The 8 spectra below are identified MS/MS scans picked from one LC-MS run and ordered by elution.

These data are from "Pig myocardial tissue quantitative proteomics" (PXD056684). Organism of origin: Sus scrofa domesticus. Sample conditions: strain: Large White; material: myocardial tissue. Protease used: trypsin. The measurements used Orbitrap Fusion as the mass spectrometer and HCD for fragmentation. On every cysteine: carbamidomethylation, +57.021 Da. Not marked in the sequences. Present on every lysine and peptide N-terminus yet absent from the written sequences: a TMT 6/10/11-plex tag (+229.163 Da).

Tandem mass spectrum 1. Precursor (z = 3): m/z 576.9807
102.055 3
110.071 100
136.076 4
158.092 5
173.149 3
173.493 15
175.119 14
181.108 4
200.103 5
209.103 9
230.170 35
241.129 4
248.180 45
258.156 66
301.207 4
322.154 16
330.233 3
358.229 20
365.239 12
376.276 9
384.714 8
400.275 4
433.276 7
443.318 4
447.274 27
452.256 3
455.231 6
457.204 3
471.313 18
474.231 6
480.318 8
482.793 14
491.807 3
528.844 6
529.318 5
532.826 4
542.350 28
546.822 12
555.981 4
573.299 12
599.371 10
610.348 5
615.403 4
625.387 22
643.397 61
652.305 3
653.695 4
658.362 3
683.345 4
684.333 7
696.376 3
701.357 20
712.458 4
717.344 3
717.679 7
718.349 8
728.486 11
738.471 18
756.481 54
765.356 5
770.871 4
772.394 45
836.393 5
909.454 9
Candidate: QIATLHAQVTDM(+15.99)R
Conf.: secure, 99%
Formula: C70[13C]4H126N21[15N]O23S
Cleavages seen: 10 of 12
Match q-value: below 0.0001
Fragment annotation:
102.055 3 unassigned
110.071 100 immonium H
136.076 4 unassigned
158.092 5 y1-NH3
173.149 3 unassigned
173.493 15 unassigned
175.119 14 y1
181.108 4 internal-HA-CO
200.103 5 internal-AQ
209.103 9 internal-HA
230.170 35 tag ion
241.129 4 unassigned
248.180 45 unassigned
258.156 66 y2-CH4SO
301.207 4 unassigned
322.154 16 y2
330.233 3 a1
358.229 20 b1
365.239 12 unassigned
376.276 9 unassigned
384.714 8 unassigned
400.275 4 unassigned
433.276 7 unassigned
443.318 4 a2
447.274 27 b6++
452.256 3 unassigned
455.231 6 unassigned
457.204 3 unassigned
471.313 18 b2
474.231 6 y4-CH4SO
480.318 8 unassigned
482.793 14 b7++
491.807 3 unassigned
528.844 6 unassigned
529.318 5 unassigned
532.826 4 unassigned
542.350 28 b3
546.822 12 b8++
555.981 4 unassigned
573.299 12 y5-CH4SO
599.371 10 unassigned
610.348 5 unassigned
615.403 4 a4
625.387 22 b4-H2O
643.397 61 b4
652.305 3 unassigned
653.695 4 unassigned
658.362 3 unassigned
683.345 4 unassigned
684.333 7 unassigned
696.376 3 unassigned
701.357 20 y6-CH4SO
712.458 4 unassigned
717.344 3 unassigned
717.679 7 unassigned
718.349 8 unassigned
728.486 11 a5
738.471 18 b5-H2O
756.481 54 b5
765.356 5 y6
770.871 4 unassigned
772.394 45 y7-CH4SO
836.393 5 y7
909.454 9 y8-CH4SO

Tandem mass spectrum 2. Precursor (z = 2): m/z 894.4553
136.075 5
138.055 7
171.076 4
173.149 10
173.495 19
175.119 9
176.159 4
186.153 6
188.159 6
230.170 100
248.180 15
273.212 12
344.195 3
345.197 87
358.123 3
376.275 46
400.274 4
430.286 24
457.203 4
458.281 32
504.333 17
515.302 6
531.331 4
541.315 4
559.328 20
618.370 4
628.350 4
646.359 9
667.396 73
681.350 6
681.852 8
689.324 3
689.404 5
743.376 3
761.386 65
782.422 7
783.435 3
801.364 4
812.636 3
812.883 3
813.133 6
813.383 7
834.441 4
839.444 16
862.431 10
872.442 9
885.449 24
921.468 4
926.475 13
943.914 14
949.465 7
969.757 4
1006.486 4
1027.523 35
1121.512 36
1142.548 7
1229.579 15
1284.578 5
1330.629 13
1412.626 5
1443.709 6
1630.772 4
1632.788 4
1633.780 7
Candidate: DITSDTSGDYQK
Conf.: secure, 99%
Formula: C70[13C]8H124N16[15N]2O29
Cleavages seen: 11 of 11
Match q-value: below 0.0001
Fragment annotation:
136.075 5 immonium Y
138.055 7 unassigned
171.076 4 unassigned
173.149 10 unassigned
173.495 19 unassigned
175.119 9 unassigned
176.159 4 unassigned
186.153 6 unassigned
188.159 6 unassigned
230.170 100 tag ion
248.180 15 unassigned
273.212 12 unassigned
344.195 3 unassigned
345.197 87 b1
358.123 3 unassigned
376.275 46 y1
400.274 4 unassigned
430.286 24 a2
457.203 4 unassigned
458.281 32 b2
504.333 17 y2
515.302 6 unassigned
531.331 4 a3
541.315 4 b3-H2O
559.328 20 b3
618.370 4 unassigned
628.350 4 b4-H2O
646.359 9 b4
667.396 73 y3
681.350 6 unassigned
681.852 8 unassigned
689.324 3 unassigned
689.404 5 unassigned
743.376 3 b5-H2O
761.386 65 b5
782.422 7 y4
783.435 3 unassigned
801.364 4 unassigned
812.636 3 unassigned
812.883 3 unassigned
813.133 6 unassigned
813.383 7 unassigned
834.441 4 a6
839.444 16 y5
862.431 10 b6
872.442 9 unassigned
885.449 24 precursor-H2O++
921.468 4 a7
926.475 13 y6
943.914 14 unassigned
949.465 7 b7
969.757 4 unassigned
1006.486 4 b8
1027.523 35 y7
1121.512 36 b9
1142.548 7 y8
1229.579 15 y9
1284.578 5 b10
1330.629 13 y10
1412.626 5 b11
1443.709 6 y11
1630.772 4 unassigned
1632.788 4 unassigned
1633.780 7 unassigned

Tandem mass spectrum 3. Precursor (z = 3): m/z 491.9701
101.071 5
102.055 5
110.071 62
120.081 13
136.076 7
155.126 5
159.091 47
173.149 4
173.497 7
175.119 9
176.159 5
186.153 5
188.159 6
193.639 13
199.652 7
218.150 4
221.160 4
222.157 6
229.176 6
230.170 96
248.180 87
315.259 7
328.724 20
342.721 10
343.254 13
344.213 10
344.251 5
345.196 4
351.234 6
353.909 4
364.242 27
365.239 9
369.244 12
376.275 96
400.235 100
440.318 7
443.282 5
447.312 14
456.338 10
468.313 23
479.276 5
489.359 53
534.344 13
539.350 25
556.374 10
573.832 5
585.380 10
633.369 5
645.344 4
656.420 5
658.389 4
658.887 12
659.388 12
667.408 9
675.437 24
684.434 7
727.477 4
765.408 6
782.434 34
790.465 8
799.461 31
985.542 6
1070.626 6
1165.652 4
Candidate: RVAQDWLK
Conf.: secure, 99%
Formula: C62[13C]8H114N16[15N]2O16
Cleavages seen: 6 of 7
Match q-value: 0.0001
Fragment annotation:
101.071 5 immonium Q
102.055 5 unassigned
110.071 62 unassigned
120.081 13 unassigned
136.076 7 unassigned
155.126 5 unassigned
159.091 47 immonium W
173.149 4 unassigned
173.497 7 unassigned
175.119 9 unassigned
176.159 5 unassigned
186.153 5 unassigned
188.159 6 unassigned
193.639 13 b1++
199.652 7 unassigned
218.150 4 unassigned
221.160 4 unassigned
222.157 6 unassigned
229.176 6 unassigned
230.170 96 tag ion
248.180 87 unassigned
315.259 7 unassigned
328.724 20 unassigned
342.721 10 b4++
343.254 13 unassigned
344.213 10 unassigned
344.251 5 unassigned
345.196 4 unassigned
351.234 6 unassigned
353.909 4 unassigned
364.242 27 unassigned
365.239 9 unassigned
369.244 12 unassigned
376.275 96 y1
400.235 100 b5++
440.318 7 unassigned
443.282 5 unassigned
447.312 14 unassigned
456.338 10 unassigned
468.313 23 b2-NH3
479.276 5 unassigned
489.359 53 y2
534.344 13 unassigned
539.350 25 b3-NH3
556.374 10 b3
573.832 5 unassigned
585.380 10 unassigned
633.369 5 unassigned
645.344 4 unassigned
656.420 5 unassigned
658.389 4 unassigned
658.887 12 unassigned
659.388 12 unassigned
667.408 9 b4-NH3
675.437 24 y3
684.434 7 b4
727.477 4 unassigned
765.408 6 unassigned
782.434 34 b5-NH3
790.465 8 y4
799.461 31 b5
985.542 6 b6
1070.626 6 y7-H2O
1165.652 4 unassigned

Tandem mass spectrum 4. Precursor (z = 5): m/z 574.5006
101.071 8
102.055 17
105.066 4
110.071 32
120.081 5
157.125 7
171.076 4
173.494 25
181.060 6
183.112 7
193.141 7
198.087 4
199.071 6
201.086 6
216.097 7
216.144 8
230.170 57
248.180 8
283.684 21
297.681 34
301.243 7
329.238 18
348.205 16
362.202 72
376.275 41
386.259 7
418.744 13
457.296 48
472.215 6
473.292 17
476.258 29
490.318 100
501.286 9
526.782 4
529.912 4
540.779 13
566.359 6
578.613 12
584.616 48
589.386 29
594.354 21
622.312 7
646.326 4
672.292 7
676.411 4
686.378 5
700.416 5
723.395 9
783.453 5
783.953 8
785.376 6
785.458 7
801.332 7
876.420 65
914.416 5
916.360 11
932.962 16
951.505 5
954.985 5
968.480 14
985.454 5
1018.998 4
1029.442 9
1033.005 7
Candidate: VQHELDEAEERADIAESQVNK
Conf.: secure, 99%
Formula: C115[13C]8H200N32[15N]2O44
Cleavages seen: 14 of 20
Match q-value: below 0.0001
Fragment annotation:
101.071 8 immonium Q
102.055 17 immonium E
105.066 4 unassigned
110.071 32 immonium H
120.081 5 unassigned
157.125 7 unassigned
171.076 4 unassigned
173.494 25 unassigned
181.060 6 unassigned
183.112 7 unassigned
193.141 7 unassigned
198.087 4 internal-SQ-H2O
199.071 6 unassigned
201.086 6 internal-EA
216.097 7 internal-SQ
216.144 8 unassigned
230.170 57 tag ion
248.180 8 unassigned
283.684 21 unassigned
297.681 34 b3++
301.243 7 a1
329.238 18 b1
348.205 16 unassigned
362.202 72 b4++
376.275 41 y1
386.259 7 unassigned
418.744 13 b5++
457.296 48 b2
472.215 6 internal-ERAD
473.292 17 y2-NH3
476.258 29 b6++
490.318 100 y2
501.286 9 unassigned
526.782 4 unassigned
529.912 4 unassigned
540.779 13 b7++
566.359 6 a3
578.613 12 unassigned
584.616 48 b13+++
589.386 29 y3
594.354 21 b3
622.312 7 b14+++
646.326 4 unassigned
672.292 7 unassigned
676.411 4 unassigned
686.378 5 unassigned
700.416 5 y4-NH3
723.395 9 b4
783.453 5 unassigned
783.953 8 unassigned
785.376 6 unassigned
785.458 7 unassigned
801.332 7 unassigned
876.420 65 b13++
914.416 5 unassigned
916.360 11 unassigned
932.962 16 b14++
951.505 5 b6
954.985 5 unassigned
968.480 14 b15++
985.454 5 unassigned
1018.998 4 unassigned
1029.442 9 unassigned
1033.005 7 b16++

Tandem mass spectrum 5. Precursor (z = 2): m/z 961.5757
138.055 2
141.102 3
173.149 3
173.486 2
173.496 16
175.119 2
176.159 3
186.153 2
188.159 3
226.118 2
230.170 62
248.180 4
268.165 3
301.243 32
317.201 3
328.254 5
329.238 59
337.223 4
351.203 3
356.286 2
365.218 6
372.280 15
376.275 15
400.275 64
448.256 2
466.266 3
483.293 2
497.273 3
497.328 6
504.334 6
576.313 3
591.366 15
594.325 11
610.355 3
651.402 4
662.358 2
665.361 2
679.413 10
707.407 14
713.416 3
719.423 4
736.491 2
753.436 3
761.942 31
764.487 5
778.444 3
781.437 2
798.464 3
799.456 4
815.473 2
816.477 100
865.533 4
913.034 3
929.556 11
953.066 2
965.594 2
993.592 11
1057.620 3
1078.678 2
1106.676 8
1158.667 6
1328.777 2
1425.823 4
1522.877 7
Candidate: VAPPGLTQIPQSQK
Conf.: secure, 99%
Formula: C81[13C]8H150N20[15N]2O24
Cleavages seen: 13 of 13
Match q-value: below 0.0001
Fragment annotation:
138.055 2 unassigned
141.102 3 unassigned
173.149 3 unassigned
173.486 2 unassigned
173.496 16 unassigned
175.119 2 unassigned
176.159 3 unassigned
186.153 2 unassigned
188.159 3 unassigned
226.118 2 internal-PQ
230.170 62 tag ion
248.180 4 unassigned
268.165 3 internal-PGL
301.243 32 a1
317.201 3 unassigned
328.254 5 unassigned
329.238 59 b1
337.223 4 unassigned
351.203 3 unassigned
356.286 2 unassigned
365.218 6 internal-PPGL
372.280 15 a2
376.275 15 y1
400.275 64 b2
448.256 2 unassigned
466.266 3 internal-PPGLT
483.293 2 unassigned
497.273 3 internal-PGLTQ
497.328 6 b3
504.334 6 y2
576.313 3 unassigned
591.366 15 y3
594.325 11 internal-PPGLTQ
610.355 3 internal-PGLTQI
651.402 4 b5
662.358 2 unassigned
665.361 2 unassigned
679.413 10 unassigned
707.407 14 unassigned
713.416 3 y11++
719.423 4 y4
736.491 2 a6
753.436 3 y12-NH3++
761.942 31 y12++
764.487 5 b6
778.444 3 unassigned
781.437 2 unassigned
798.464 3 y5-H2O
799.456 4 y5-NH3
815.473 2 unassigned
816.477 100 y5
865.533 4 b7
913.034 3 unassigned
929.556 11 y6
953.066 2 precursor-NH3++
965.594 2 a8
993.592 11 b8
1057.620 3 y7
1078.678 2 a9
1106.676 8 b9
1158.667 6 y8
1328.777 2 y10
1425.823 4 y11
1522.877 7 y12

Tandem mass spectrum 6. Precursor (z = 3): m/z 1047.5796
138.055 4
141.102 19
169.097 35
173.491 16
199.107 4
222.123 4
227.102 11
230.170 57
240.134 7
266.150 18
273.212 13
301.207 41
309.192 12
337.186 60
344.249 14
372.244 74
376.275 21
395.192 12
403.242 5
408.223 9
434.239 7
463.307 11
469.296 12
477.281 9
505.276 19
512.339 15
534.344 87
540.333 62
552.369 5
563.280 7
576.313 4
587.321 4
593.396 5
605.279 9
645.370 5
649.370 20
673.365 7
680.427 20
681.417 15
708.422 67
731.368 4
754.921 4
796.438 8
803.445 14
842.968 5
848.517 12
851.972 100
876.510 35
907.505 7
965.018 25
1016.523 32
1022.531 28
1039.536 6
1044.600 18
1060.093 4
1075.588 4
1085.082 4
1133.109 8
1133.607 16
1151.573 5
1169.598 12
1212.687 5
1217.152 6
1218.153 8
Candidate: AAPAPAPAPAPAPEPPKEPEFDASK
Conf.: secure, 99%
Formula: C136[13C]12H229N30[15N]3O41
Cleavages seen: 18 of 24
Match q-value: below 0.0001
Fragment annotation:
138.055 4 unassigned
141.102 19 internal-AP-CO
169.097 35 internal-AP
173.491 16 unassigned
199.107 4 internal-PE-CO
222.123 4 unassigned
227.102 11 internal-PE
230.170 57 tag ion
240.134 7 internal-APA
266.150 18 internal-PAP
273.212 13 a1
301.207 41 b1
309.192 12 unassigned
337.186 60 internal-APAP
344.249 14 a2
372.244 74 b2
376.275 21 y1
395.192 12 internal-PAPE
403.242 5 unassigned
408.223 9 unassigned
434.239 7 internal-PAPAP
463.307 11 y2
469.296 12 b3
477.281 9 unassigned
505.276 19 internal-PAPAPA
512.339 15 a4
534.344 87 y3
540.333 62 b4
552.369 5 internal-PPK
563.280 7 internal-PAPAPE
576.313 4 unassigned
587.321 4 unassigned
593.396 5 unassigned
605.279 9 unassigned
645.370 5 unassigned
649.370 20 y4
673.365 7 unassigned
680.427 20 a6
681.417 15 unassigned
708.422 67 b6
731.368 4 unassigned
754.921 4 y9++
796.438 8 y5
803.445 14 y10++
842.968 5 y11-H2O++
848.517 12 a8
851.972 100 y11++
876.510 35 b8
907.505 7 internal-PEPPKE
965.018 25 y13++
1016.523 32 unassigned
1022.531 28 y7
1039.536 6 unassigned
1044.600 18 b10
1060.093 4 b18++
1075.588 4 y16-H2O++
1085.082 4 unassigned
1133.109 8 y17++
1133.607 16 y17++ 13C
1151.573 5 y8
1169.598 12 unassigned
1212.687 5 b12
1217.152 6 y19++
1218.153 8 unassigned

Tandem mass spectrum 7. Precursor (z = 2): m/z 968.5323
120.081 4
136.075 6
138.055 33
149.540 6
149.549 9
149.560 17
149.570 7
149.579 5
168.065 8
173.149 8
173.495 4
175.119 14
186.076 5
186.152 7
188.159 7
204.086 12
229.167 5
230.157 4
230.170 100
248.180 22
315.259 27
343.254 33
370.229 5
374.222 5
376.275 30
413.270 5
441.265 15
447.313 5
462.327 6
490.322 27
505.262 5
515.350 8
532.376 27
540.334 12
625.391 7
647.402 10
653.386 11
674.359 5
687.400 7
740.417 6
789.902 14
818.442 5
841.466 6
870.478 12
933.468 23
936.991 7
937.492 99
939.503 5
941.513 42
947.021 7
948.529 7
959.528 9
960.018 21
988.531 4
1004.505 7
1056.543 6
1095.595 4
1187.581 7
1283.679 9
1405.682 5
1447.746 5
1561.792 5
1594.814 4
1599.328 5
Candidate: LFYSTFATEDRK
Conf.: secure, 99%
Formula: C84[13C]8H140N18[15N]2O25
Cleavages seen: 9 of 11
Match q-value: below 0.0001
Fragment annotation:
120.081 4 immonium F
136.075 6 immonium Y
138.055 33 unassigned
149.540 6 unassigned
149.549 9 unassigned
149.560 17 unassigned
149.570 7 unassigned
149.579 5 unassigned
168.065 8 unassigned
173.149 8 unassigned
173.495 4 unassigned
175.119 14 unassigned
186.076 5 unassigned
186.152 7 unassigned
188.159 7 unassigned
204.086 12 unassigned
229.167 5 unassigned
230.157 4 unassigned
230.170 100 tag ion
248.180 22 unassigned
315.259 27 a1
343.254 33 b1
370.229 5 unassigned
374.222 5 unassigned
376.275 30 y1
413.270 5 unassigned
441.265 15 unassigned
447.313 5 unassigned
462.327 6 a2
490.322 27 b2
505.262 5 unassigned
515.350 8 y2-NH3
532.376 27 y2
540.334 12 unassigned
625.391 7 a3
647.402 10 y3
653.386 11 b3
674.359 5 unassigned
687.400 7 unassigned
740.417 6 b4
789.902 14 unassigned
818.442 5 unassigned
841.466 6 b5
870.478 12 unassigned
933.468 23 unassigned
936.991 7 unassigned
937.492 99 unassigned
939.503 5 unassigned
941.513 42 unassigned
947.021 7 unassigned
948.529 7 y6
959.528 9 precursor-H2O++
960.018 21 precursor-NH3++
988.531 4 b6
1004.505 7 unassigned
1056.543 6 unassigned
1095.595 4 y7
1187.581 7 unassigned
1283.679 9 y9
1405.682 5 unassigned
1447.746 5 unassigned
1561.792 5 unassigned
1594.814 4 unassigned
1599.328 5 unassigned

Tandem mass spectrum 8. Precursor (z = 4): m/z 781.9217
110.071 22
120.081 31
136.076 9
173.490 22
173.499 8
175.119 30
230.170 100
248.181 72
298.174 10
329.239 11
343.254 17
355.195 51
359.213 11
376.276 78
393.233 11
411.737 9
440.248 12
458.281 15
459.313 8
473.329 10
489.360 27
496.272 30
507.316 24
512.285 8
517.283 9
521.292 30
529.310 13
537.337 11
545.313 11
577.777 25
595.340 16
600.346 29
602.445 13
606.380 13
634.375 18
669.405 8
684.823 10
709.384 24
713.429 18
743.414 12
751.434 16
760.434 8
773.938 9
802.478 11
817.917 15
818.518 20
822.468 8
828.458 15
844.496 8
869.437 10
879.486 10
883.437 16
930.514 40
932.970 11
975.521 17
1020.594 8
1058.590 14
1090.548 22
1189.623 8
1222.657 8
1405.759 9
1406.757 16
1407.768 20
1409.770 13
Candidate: VHAIQCDVRDPNMVQNTVSELIK
Conf.: probable, 90%
Formula: C128[13C]8H228N36[15N]2O41S2
Cleavages seen: 9 of 22
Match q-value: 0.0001
Fragment annotation:
110.071 22 immonium H
120.081 31 unassigned
136.076 9 unassigned
173.490 22 unassigned
173.499 8 unassigned
175.119 30 unassigned
230.170 100 tag ion
248.181 72 unassigned
298.174 10 unassigned
329.239 11 b1
343.254 17 unassigned
355.195 51 unassigned
359.213 11 unassigned
376.276 78 y1
393.233 11 unassigned
411.737 9 unassigned
440.248 12 unassigned
458.281 15 unassigned
459.313 8 unassigned
473.329 10 unassigned
489.360 27 y2
496.272 30 unassigned
507.316 24 unassigned
512.285 8 unassigned
517.283 9 unassigned
521.292 30 unassigned
529.310 13 unassigned
537.337 11 b3
545.313 11 unassigned
577.777 25 unassigned
595.340 16 unassigned
600.346 29 unassigned
602.445 13 y3
606.380 13 unassigned
634.375 18 unassigned
669.405 8 unassigned
684.823 10 unassigned
709.384 24 unassigned
713.429 18 unassigned
743.414 12 unassigned
751.434 16 unassigned
760.434 8 unassigned
773.938 9 unassigned
802.478 11 unassigned
817.917 15 b12++
818.518 20 y5
822.468 8 unassigned
828.458 15 unassigned
844.496 8 unassigned
869.437 10 unassigned
879.486 10 unassigned
883.437 16 b13++
930.514 40 unassigned
932.970 11 b14++
975.521 17 unassigned
1020.594 8 unassigned
1058.590 14 unassigned
1090.548 22 unassigned
1189.623 8 unassigned
1222.657 8 unassigned
1405.759 9 unassigned
1406.757 16 unassigned
1407.768 20 unassigned
1409.770 13 unassigned